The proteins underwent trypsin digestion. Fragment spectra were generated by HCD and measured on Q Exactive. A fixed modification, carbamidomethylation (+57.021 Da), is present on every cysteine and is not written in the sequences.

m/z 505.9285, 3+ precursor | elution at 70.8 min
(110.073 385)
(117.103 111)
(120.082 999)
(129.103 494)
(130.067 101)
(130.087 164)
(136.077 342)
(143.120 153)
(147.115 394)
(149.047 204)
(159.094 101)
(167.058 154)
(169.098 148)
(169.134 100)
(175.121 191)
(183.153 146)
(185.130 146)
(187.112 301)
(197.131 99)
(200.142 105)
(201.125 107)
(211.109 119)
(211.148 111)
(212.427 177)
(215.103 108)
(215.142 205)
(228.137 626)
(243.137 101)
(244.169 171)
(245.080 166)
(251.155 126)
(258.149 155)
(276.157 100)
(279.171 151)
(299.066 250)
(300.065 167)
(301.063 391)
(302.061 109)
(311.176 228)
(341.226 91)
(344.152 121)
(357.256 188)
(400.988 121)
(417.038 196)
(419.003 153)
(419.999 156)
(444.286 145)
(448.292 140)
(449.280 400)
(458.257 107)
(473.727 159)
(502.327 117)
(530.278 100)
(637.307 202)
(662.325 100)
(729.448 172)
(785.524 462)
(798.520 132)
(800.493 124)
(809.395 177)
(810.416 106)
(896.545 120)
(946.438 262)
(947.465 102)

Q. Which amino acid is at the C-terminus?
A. Lysine, written K.

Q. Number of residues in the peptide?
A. Number of residues: 12.

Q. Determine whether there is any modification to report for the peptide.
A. No reportable modification.

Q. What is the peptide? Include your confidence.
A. IEDVIHFAWEEK
Est. probability: 99%

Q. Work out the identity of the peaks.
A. immonium H = 110.073, immonium F = 120.082, y1-H2O = 129.103, y2-NH3^2+ = 130.067, y1-NH3 = 130.087, y1 = 147.115, immonium W = 159.094, a2 = 215.142, b2 = 243.137, y2-H2O = 258.149, y2 = 276.157, y7^2+ = 473.727, y8^2+ = 530.278, y10^2+ = 637.307, y5 = 662.325, y6 = 809.395, y7 = 946.438

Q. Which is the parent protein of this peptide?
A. Alanine aminotransferase 2 (GPT2, Q8TD30), residues 282 to 293.